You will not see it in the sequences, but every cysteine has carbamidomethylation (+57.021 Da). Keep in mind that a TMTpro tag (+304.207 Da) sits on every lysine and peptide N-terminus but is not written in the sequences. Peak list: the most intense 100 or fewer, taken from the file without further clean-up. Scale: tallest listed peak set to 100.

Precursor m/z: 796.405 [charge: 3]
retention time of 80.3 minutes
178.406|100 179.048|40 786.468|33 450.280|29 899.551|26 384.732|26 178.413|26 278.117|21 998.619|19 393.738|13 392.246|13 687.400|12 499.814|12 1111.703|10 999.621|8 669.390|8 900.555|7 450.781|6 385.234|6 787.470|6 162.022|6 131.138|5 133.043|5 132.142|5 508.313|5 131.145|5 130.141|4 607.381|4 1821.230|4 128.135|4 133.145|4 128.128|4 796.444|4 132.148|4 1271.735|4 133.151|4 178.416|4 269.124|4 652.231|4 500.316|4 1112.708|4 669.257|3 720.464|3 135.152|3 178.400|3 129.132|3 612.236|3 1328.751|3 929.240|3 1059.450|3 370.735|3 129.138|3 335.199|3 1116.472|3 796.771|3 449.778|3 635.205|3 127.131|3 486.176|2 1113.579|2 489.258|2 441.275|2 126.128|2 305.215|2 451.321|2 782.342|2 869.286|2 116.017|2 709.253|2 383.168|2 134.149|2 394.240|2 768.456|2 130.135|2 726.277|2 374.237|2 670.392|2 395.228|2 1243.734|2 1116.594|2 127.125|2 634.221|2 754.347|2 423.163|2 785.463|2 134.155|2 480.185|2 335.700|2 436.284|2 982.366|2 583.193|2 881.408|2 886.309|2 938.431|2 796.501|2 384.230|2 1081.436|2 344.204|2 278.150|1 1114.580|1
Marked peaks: 126.128 = tag reporter; 127.125 = tag reporter; 127.131 = tag reporter; 128.128 = tag reporter; 128.135 = tag reporter; 129.132 = tag reporter; 129.138 = tag reporter; 130.135 = tag reporter; 130.141 = tag reporter; 131.138 = tag reporter; 131.145 = tag reporter; 132.142 = tag reporter; 132.148 = tag reporter; 133.043 = immonium C(cam); 133.145 = tag reporter; 133.151 = tag reporter; 134.149 = tag reporter; 134.155 = tag reporter; 135.152 = tag reporter; 179.048 = y1; 269.124 = internal PGN; 278.117 = y2; 305.215 = tag ion; 383.168 = internal PGNN; 392.246 = b1; 395.228 = internal PPTV; 508.313 = internal PPTVL; 607.381 = internal PPTVLV; 669.390 = b4-H2O; 670.392 = b4-H2O iso1; 687.400 = b4; 768.456 = b5-H2O; 786.468 = b5; 787.470 = b5 iso1; 899.551 = b6; 900.555 = b6 iso1; 998.619 = b7; 999.621 = b7 iso1; 1059.450 = y11; 1111.703 = b8; 1112.708 = b8 iso1; 1116.472 = y12; 1243.734 = a9; 1271.735 = b9; 1328.751 = b10
First choice: SPPTVLVICGPGNNGGDGLVC
Match confidence: 99%
Lower-ranked matches: none in contention
Modifications: only the fixed ones
Cleavages seen: 10 of 20
Organism: Homo sapiens
Peptide ends: one end was not made by the enzyme
Order taken from the database: P2-T4, P11-L19

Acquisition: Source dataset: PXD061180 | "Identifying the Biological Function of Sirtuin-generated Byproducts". The analysed material came from Homo sapiens. Enzyme used for proteolysis: trypsin. The instrument in this experiment was Orbitrap Fusion Lumos; ions were fragmented by HCD.